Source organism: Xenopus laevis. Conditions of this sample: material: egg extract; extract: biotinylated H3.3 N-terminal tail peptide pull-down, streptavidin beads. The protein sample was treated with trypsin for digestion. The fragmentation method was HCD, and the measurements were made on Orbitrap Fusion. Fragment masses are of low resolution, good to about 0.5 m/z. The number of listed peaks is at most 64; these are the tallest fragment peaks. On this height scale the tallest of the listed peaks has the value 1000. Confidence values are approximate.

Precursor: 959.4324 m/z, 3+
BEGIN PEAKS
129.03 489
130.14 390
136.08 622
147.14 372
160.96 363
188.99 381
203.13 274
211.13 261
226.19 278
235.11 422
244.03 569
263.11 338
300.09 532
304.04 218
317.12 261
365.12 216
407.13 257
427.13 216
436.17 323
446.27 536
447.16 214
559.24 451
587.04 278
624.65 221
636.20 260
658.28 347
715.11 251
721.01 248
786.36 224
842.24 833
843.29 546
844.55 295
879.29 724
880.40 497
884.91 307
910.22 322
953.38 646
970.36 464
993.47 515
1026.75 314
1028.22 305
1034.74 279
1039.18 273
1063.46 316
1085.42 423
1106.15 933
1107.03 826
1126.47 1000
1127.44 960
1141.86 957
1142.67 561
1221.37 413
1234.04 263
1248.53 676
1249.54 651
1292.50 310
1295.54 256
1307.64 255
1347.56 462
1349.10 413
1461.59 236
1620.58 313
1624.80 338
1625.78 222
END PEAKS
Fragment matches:
ion	m/z
y1 +K	147.14
y4 +GNK	446.27
y5 +L	559.24
y7 +PW	842.24
y8 +Q	970.36
y9 +D	1085.42
y10 +Y	1248.53
y10^2	624.65
y11 +V	1347.56
y12 +N	1461.59
y13 +Y	1624.80
y19^2	1106.15
y20^2 +A	1141.86
b2 +GM	188.99
b3 +D	304.04
y1-H2O	129.03
b24-H2O^2	1292.50
a2	160.96
imm. Y	136.08
y4 13C	447.16
y7 13C	843.29
y10 13C	1249.54
y13 13C	1625.78
Leading candidate: GMDSGFAGGEDEVYNVYDQPWLGNKK [99%]
PTMs: none
Molecular formula: C127H182N32O43S
Theoretical neutral mass: 2875.2759 Da
Precursor error: -0.2 ppm
Backbone bonds with an ion: 14 of 25
Observed mass: 2875.275 Da
Order not fixed by the main ion series: G1-M2, S4-F6, G8-V13, P20-W21, G23-K25